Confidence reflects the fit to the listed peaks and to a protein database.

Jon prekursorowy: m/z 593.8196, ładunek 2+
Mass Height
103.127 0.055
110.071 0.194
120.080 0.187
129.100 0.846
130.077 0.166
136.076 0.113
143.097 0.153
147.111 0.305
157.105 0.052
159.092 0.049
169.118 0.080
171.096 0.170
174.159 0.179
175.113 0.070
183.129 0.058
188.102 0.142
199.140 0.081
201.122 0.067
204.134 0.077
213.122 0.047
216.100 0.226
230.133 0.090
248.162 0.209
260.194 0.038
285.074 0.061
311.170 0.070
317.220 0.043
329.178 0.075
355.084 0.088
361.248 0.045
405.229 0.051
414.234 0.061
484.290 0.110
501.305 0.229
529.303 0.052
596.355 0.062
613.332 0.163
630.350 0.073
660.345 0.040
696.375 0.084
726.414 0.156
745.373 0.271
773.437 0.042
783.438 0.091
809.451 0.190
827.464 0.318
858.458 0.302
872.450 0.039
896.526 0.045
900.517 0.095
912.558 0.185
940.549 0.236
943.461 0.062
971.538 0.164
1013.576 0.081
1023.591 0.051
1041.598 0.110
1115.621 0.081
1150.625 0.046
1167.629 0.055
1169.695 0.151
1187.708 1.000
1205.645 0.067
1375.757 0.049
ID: NTLIDEPSIGK
ID confidence: 99%
Modified residues: none
Formula: C51H87N13O19
Monoisotopic mass: 1185.6241 Da
Precursor mass error: +0.4 ppm
Matched intensity: 22%
Bonds covered: 8 of 10
Precursor neutral mass: 1185.625 Da
Order not shown by the fragments: N1-T2, P7-S8
Peak assignments: 147.111 = y1, 188.102 = a2, 204.134 = y2, 216.100 = b2, 311.170 = b3-H2O, 317.220 = y3, 329.178 = b3, 501.305 = y5, 630.350 = y6, 745.373 = y7, 858.458 = y8, 971.538 = y9

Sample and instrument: Proteins were cut into peptides with trypsin.